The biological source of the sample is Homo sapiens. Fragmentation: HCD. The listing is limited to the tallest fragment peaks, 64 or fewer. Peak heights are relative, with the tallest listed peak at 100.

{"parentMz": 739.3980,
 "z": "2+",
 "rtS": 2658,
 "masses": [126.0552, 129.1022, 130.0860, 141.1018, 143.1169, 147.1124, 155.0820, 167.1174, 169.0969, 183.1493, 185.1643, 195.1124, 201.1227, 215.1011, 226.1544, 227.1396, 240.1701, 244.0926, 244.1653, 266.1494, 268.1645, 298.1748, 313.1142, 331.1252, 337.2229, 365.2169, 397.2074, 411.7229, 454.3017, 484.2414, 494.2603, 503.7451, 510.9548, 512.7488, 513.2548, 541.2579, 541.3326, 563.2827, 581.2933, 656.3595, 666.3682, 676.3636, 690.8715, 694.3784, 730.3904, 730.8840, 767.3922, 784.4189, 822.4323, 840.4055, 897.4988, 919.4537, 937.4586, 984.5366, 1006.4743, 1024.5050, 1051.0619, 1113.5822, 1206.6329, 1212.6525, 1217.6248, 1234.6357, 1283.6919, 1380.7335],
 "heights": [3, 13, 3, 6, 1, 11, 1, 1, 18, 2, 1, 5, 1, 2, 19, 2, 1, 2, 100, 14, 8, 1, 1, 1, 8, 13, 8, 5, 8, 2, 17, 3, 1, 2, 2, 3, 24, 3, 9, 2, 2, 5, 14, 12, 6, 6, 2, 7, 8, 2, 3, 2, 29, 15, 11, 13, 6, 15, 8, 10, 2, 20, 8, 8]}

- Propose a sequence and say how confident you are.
  PPAVESIQDSPLPK
Estimated confidence: 99%

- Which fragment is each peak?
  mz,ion
147.1124,y1
244.1653,y2
454.3017,y4
541.3326,y5
656.3595,y6
784.4189,y7
897.4988,y8
984.5366,y9
1113.5822,y10
1212.6525,y11
1283.6919,y12
1380.7335,y13
690.8715,y13++
195.1124,b2
266.1494,b3
365.2169,b4
494.2603,b5
581.2933,b6
694.3784,b7
822.4323,b8
937.4586,b9
1024.5050,b10
1234.6357,b12
129.1022,y1-H2O
130.0860,y1-NH3
226.1544,y2-H2O
227.1396,y2-NH3
767.3922,y7-NH3
563.2827,b6-H2O
676.3636,b7-H2O
919.4537,b9-H2O
1006.4743,b10-H2O
167.1174,a2
337.2229,a4
1206.6329,a12
730.3904,precursor-H2O++
730.8840,precursor-NH3++
141.1018,int. PA-CO
169.0969,int. PA
201.1227,int. SI
244.0926,int. QD
268.1645,int. PAV
298.1748,int. SPL
313.1142,int. QDS-H2O
331.1252,int. QDS
397.2074,int. PAVE
484.2414,int. PAVES